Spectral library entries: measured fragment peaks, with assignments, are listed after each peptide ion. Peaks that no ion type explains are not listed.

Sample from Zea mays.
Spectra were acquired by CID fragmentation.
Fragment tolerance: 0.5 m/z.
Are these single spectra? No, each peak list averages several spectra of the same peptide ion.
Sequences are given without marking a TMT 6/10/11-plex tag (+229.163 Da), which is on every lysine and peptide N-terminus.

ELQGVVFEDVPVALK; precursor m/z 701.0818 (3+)
mass:376.35 | height:867 | assignment:y1+
mass:378.92 | height:252 | assignment:y5++ or b5++
mass:489.42 | height:220 | assignment:y2+
mass:542.39 | height:85 | assignment:y3-H2O+
mass:543.46 | height:218 | assignment:y3-NH3+
mass:560.50 | height:126 | assignment:y3+
mass:623.73 | height:471 | assignment:b9++ or y9++
mass:659.48 | height:160 | assignment:y4+
mass:756.56 | height:999 | assignment:y5+
mass:757.76 | height:187 | assignment:y5+ isotope
mass:806.62 | height:518 | assignment:y13-H2O++ or b13++
mass:855.57 | height:305 | assignment:b6+ or y6+
mass:863.32 | height:779 | assignment:b14++ or y14-H2O++
mass:1345.77 | height:406 | assignment:b10+ or y10+
Estimated confidence: 99%

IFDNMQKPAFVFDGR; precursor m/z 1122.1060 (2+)
mass:593.37 | height:169 | assignment:y5+
mass:605.39 | height:758 | assignment:b3+
mass:606.45 | height:217 | assignment:b3+ isotope
mass:740.47 | height:166 | assignment:y6+
mass:811.45 | height:273 | assignment:y7+
mass:819.99 | height:931 | assignment:y12++
mass:826.18 | height:213 | assignment:b10++
mass:908.48 | height:999 | assignment:y8+
mass:909.55 | height:415 | assignment:y8+ isotope
mass:951.11 | height:188 | assignment:y14++
mass:978.43 | height:308 | assignment:b6+
mass:1265.84 | height:230 | assignment:y9+
mass:1335.79 | height:633 | assignment:b7+
mass:1336.73 | height:573 | assignment:b7+ isotope
mass:1503.74 | height:142 | assignment:b9+
mass:1638.80 | height:698 | assignment:y12+
mass:1639.77 | height:562 | assignment:y12+ isotope
mass:1901.04 | height:215 | assignment:y14+
mass:1902.02 | height:242 | assignment:y14+ isotope
Estimated confidence: 99%

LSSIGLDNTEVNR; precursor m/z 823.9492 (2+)
mass:343.19 | height:221 | assignment:b1+
mass:388.40 | height:186 | assignment:y3+
mass:430.41 | height:127 | assignment:b2+
mass:499.35 | height:151 | assignment:b3-H2O+
mass:517.43 | height:319 | assignment:b3+ or y4+
mass:612.36 | height:115 | assignment:b4-H2O+
mass:630.41 | height:241 | assignment:b4+
mass:687.45 | height:364 | assignment:b5+
mass:688.38 | height:71 | assignment:b5+ isotope
mass:732.41 | height:999 | assignment:y6+
mass:733.42 | height:197 | assignment:y6+ isotope
mass:847.41 | height:101 | assignment:y7+
mass:915.57 | height:735 | assignment:b7+
mass:916.53 | height:250 | assignment:b7+ isotope
mass:960.48 | height:74 | assignment:y8+
mass:1000.51 | height:77 | assignment:y9-NH3+
mass:1017.50 | height:492 | assignment:y9+
mass:1018.55 | height:175 | assignment:y9+ isotope
mass:1130.59 | height:248 | assignment:y10+
mass:1217.63 | height:179 | assignment:y11+
mass:1218.69 | height:92 | assignment:y11+ isotope
mass:1259.65 | height:142 | assignment:b10+
mass:1260.81 | height:84 | assignment:b10+ isotope
mass:1304.68 | height:476 | assignment:y12+
mass:1305.77 | height:138 | assignment:y12+ isotope
mass:1358.91 | height:70 | assignment:b11+
mass:1472.76 | height:71 | assignment:b12+
Estimated confidence: 99%